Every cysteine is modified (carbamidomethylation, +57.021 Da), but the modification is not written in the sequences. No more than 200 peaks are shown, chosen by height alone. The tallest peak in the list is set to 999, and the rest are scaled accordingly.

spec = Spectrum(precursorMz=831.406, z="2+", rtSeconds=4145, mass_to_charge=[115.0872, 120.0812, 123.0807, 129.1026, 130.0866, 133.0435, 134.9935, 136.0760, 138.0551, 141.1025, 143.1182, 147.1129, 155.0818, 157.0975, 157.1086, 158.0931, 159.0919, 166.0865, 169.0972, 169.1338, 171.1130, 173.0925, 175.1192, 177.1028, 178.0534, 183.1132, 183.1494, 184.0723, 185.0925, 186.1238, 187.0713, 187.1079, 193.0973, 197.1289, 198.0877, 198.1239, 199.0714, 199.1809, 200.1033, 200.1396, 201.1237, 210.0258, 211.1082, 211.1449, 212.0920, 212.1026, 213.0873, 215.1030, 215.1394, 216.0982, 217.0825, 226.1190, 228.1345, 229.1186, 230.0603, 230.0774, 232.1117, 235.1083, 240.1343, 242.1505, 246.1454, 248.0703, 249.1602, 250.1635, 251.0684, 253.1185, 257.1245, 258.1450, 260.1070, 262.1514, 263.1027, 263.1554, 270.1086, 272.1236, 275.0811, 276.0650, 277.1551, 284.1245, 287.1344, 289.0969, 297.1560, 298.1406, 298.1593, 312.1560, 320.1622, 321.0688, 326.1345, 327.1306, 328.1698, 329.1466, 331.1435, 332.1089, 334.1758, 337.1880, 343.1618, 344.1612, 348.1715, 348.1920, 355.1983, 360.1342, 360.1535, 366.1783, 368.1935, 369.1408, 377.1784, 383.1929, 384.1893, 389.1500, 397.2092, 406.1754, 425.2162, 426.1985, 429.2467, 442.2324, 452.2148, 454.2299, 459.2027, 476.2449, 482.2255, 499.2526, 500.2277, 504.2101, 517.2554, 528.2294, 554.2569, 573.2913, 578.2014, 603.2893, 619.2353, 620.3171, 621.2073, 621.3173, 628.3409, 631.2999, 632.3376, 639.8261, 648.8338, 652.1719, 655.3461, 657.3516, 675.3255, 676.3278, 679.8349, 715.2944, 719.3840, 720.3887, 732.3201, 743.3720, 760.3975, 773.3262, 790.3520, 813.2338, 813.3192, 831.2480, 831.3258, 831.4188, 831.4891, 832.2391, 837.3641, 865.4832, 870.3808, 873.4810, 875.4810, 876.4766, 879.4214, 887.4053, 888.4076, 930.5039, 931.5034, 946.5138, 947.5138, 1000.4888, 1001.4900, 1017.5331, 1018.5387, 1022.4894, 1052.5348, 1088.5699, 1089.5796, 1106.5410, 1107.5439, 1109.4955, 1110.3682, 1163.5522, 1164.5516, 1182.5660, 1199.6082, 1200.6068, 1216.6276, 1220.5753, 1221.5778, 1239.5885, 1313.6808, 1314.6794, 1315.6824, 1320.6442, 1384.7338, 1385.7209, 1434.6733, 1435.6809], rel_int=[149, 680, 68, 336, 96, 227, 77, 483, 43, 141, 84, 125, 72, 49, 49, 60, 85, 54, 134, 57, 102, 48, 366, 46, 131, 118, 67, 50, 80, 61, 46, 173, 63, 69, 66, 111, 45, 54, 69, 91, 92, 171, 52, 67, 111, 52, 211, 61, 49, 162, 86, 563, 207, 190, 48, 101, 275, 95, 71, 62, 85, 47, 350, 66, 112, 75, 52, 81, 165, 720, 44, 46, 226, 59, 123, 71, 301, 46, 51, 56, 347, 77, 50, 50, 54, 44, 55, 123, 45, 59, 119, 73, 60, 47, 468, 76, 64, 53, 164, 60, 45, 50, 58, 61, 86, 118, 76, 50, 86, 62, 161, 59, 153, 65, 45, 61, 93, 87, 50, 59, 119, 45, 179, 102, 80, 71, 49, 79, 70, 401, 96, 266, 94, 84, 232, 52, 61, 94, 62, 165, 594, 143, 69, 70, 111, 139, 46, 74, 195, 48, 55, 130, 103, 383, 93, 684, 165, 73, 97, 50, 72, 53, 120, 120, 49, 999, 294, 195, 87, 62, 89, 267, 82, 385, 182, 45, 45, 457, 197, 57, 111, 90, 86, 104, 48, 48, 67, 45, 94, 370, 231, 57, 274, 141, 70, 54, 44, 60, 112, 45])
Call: LNDVGYLPDGTPMNR, 50%; alternatively INDVGYLPDGTPMNR, 50%
These differ only by I and L, which have the same mass.
Neutral mass: 1660.797 Da
Peak identities (best match): 175.12 y1+ | 517.26 y4+ | 675.33 y6+ | 790.35 y7+ | 887.41 y8+ | 1000.49 y9+ | 1163.55 y10+ | 1220.58 y11+ | 1434.67 y13+ | 228.13 b2+ | 343.16 b3+ | 442.23 b4+ | 499.25 b5+ | 157.11 y1-H2O+ | 158.09 y1-NH3+ | 500.23 y4-NH3+ | 773.33 y7-NH3+ | 870.38 y8-NH3+ | 211.11 b2-NH3+ | 326.13 b3-NH3+ | 482.23 b5-NH3+ | 200.14 a2+ | 270.11 internal-PDG | 272.12 internal-DVG | 320.16 internal-VGY | 329.15 internal-NDV | 334.18 internal-GYL | 383.19 internal-LPDG | 136.08 immonium Y | 676.33 y6+ 13C | 888.41 y8+ 13C | 1001.49 y9+ 13C | 1164.55 y10+ 13C | 1221.58 y11+ 13C | 1435.68 y13+ 13C

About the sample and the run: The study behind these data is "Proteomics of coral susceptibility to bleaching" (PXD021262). Experimental condition: organism: Montipora capitata; material: coral tissue and skeletal matrix. Enzymatic digestion was performed using trypsin. For these measurements the instrument was Q Exactive and fragmentation was done by HCD.